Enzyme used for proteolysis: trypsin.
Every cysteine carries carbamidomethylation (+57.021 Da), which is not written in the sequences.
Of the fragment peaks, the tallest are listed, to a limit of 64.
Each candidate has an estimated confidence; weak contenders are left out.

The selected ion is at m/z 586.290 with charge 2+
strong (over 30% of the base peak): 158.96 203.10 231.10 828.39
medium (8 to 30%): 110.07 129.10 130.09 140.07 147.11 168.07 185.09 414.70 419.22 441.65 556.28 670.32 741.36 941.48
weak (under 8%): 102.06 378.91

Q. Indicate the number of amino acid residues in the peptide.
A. Residue count: 12.

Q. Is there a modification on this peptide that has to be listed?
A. No, there is none to report.

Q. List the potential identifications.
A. TELSANHGGSAK - 0.99

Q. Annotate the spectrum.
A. 102.06 [imm. E], 110.07 [imm. H], 129.10 [y1-H2O], 130.09 [y1-NH3], 147.11 [y1], 203.10 [a2], 231.10 [b2], 414.70 [y9^2], 419.22 [y5], 556.28 [y6], 670.32 [y7], 741.36 [y8], 828.39 [y9], 941.48 [y10]